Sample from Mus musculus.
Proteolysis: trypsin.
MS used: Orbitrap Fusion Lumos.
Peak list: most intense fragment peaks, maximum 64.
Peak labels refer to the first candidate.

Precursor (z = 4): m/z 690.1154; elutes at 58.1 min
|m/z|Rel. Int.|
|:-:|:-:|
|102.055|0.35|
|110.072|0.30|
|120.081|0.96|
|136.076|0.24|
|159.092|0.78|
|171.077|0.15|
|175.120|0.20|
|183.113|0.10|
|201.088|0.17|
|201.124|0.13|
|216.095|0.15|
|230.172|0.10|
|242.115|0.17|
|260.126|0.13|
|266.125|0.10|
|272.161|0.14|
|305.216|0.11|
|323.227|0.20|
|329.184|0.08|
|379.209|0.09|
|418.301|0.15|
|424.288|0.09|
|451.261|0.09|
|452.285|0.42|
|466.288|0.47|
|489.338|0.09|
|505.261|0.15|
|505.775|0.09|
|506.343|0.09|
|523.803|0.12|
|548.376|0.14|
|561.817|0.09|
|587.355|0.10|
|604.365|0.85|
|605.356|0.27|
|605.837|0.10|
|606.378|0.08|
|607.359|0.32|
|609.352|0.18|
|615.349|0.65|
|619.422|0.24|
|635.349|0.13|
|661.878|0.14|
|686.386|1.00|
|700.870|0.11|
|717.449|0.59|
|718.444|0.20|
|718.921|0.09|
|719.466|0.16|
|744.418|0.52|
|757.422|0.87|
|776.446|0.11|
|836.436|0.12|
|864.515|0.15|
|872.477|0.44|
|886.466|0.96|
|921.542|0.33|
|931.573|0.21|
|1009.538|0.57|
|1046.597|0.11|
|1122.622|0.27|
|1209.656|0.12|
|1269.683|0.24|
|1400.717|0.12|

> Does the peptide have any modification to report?
Yep: a TMTpro tag on the N-terminus.

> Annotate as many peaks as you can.
immonium E (102.055) | immonium H (110.072) | immonium F (120.081) | immonium Y (136.076) | y1 (175.120) | int(VT-H2O) (183.113) | int(AE) (201.088) | int(VT) (201.124) | int(TSA-H2O) (242.115) | int(TSA) (260.126) | int(HQ) (266.125) | int(SAL) (272.161) | cleaved tag (305.216) | int(LHQ) (379.209) | a1 (424.288) | b1 (452.285) | y9++ (561.817) | a2 (587.355) | y5 (607.359) | b2 (615.349) | y10++ (635.349) | b3 (686.386) | y11++ (700.870) | y6 (744.418) | b4 (757.422) | y7 (872.477) | b5 (886.466) | y8 (1009.538) | y9 (1122.622) | y10 (1269.683)

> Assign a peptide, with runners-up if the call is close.
[TMTpro]-FYAAEVTSALMFLHQHGVIYR
Probability correct: 90%